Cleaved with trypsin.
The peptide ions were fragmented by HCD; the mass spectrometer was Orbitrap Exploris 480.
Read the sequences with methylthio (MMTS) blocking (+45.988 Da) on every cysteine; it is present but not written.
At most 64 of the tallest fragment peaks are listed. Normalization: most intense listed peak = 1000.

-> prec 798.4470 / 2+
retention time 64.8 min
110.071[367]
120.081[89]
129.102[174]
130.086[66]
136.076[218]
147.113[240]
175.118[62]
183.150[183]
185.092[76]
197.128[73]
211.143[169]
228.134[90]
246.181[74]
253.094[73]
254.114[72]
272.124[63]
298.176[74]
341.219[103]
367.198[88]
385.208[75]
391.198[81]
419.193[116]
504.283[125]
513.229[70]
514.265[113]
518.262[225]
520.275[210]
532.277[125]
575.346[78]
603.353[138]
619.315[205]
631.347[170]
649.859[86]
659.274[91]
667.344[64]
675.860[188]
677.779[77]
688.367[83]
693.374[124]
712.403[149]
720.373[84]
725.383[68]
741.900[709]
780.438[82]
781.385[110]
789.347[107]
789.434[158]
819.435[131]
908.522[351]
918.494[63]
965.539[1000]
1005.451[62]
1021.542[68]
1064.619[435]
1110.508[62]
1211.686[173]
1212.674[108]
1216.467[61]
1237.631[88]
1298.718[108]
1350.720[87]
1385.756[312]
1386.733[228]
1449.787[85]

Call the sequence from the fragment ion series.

For precursor m/z 798.4470 and charge 2+: neutral mass 1594.879 Da.

y fragments, read from the C-terminus, starting with one water and one proton (19.018):
y1 147.113: +128.095 = K
y2 246.181: +99.068 = V
y? 575.346: +329.165 = unidentified residues
y? 712.403: +137.057 = H
y? 908.522: +196.119 = a gap that fits P + V (order open)
y? 965.539: +57.017 = G
y? 1064.619: +99.080 = V
y? 1211.686: +147.067 = F
y? 1298.718: +87.032 = S
y? 1385.756: +87.038 = S
Whole peptide (MH+) minus the last y ion: 210.13 = a gap that fits L/I + P (order open)

The b series goes from the N-terminus, and its starting value is a proton (1.007):
b2 211.143: +210.136 = a gap that fits L/I + P (order open)
b3 298.176: +87.033 = S
b4 385.208: +87.032 = S
b5 532.277: +147.069 = F
b6 631.347: +99.070 = V
b7 688.367: +57.020 = G
b? 1021.542: +333.175 = unidentified residues
b? 1237.631: +216.089 = a gap that fits D + T, or E + S (order open)
b? 1350.720: +113.089 = L/I
b? 1449.787: +99.067 = V
From the last b ion up to MH+ less water: 128.09 = K

So far the sequence reads [210.136]SSFVG[196.119]H[216.089]LVK, with masses in place of the unread parts. Read L as L or I.

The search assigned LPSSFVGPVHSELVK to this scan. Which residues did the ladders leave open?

210.136 = LP (calculated 210.137)
196.119 = PV (calculated 196.121)
216.089 = SE (calculated 216.075)
Calculated mass 1594.872 Da; observed 1594.879 Da.

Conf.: near certain
Marked peaks: y1 147.113; y2 246.181; y5 575.346; y6 712.403; y8 908.522; y9 965.539; y10 1064.619; y11 1211.686; y12 1298.718; y12^2 649.859; y13 1385.756; y13^2 693.374; y14^2 741.900; b2 211.143; b3 298.176; b4 385.208; b5 532.277; b6 631.347; b7 688.367; b10 1021.542; b12 1237.631; b12^2 619.315; b13 1350.720; b13^2 675.860; b14 1449.787; b14^2 725.383; y1-H2O 129.102; y1-NH3 130.086; b4-H2O 367.198; b5-H2O 514.265; a2 183.150; a5 504.283; a6 603.353; precursor-H2O^2 789.434; int(PS) 185.092; int(PV) 197.128; int(PSS-H2O) 254.114; int(PSS) 272.124; int(SFVG) 391.198; int(PSSF) 419.193; int(PSSFV) 518.262; immonium H 110.071; immonium F 120.081